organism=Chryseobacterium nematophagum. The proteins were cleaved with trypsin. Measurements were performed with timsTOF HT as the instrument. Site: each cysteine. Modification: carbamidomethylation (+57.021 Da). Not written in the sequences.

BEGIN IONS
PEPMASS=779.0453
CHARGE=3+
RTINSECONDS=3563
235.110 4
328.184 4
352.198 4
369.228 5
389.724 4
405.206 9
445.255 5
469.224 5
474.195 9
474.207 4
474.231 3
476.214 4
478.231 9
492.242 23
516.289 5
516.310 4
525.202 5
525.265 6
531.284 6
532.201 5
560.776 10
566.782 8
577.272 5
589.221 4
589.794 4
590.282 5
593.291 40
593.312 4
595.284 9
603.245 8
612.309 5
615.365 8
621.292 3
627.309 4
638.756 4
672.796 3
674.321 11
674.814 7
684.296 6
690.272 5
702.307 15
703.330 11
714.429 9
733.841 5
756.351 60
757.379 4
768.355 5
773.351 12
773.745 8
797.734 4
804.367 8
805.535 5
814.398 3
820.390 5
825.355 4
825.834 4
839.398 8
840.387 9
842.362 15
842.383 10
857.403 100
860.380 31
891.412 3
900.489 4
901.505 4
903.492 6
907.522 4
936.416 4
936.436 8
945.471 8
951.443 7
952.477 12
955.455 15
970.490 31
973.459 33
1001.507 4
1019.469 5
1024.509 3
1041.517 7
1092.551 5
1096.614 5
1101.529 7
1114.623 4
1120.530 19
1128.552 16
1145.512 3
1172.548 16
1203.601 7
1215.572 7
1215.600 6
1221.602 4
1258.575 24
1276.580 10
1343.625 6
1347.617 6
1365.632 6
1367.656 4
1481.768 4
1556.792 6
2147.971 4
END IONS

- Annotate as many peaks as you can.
  235.110 is internal FS | 405.206 is y4+ | 474.231 is y5-H2O+ | 492.242 is y5+ | 532.201 is internal PFGDD | 593.291 is y6+ | 603.245 is internal PFGDDA | 684.296 is b7-H2O+ | 702.307 is b7+ | 756.351 is y7+ | 773.351 is b8+ | 839.398 is y8-H2O+ | 840.387 is y8-NH3+ | 842.362 is b9-H2O+ | 857.403 is y8+ | 860.380 is b9+ | 945.471 is a10+ | 952.477 is y9-H2O+ | 955.455 is b10-H2O+ | 970.490 is y9+ | 973.459 is b10+ | 1024.509 is y10-NH3+ | 1041.517 is y10+ | 1120.530 is b11+ | 1128.552 is y11+ | 1215.572 is y12+ | 1276.580 is b13-H2O+ | 1347.617 is b14-H2O+ | 1365.632 is b14+ | 2147.971 is y21-NH3+

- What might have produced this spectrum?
  IGPFGDDASLFSSALTYTSGSNK - 0.99

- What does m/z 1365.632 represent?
  It is b14+ at m/z 1365.632: the first 14 residues (IGPFGDDASLFSSA), charge 1+.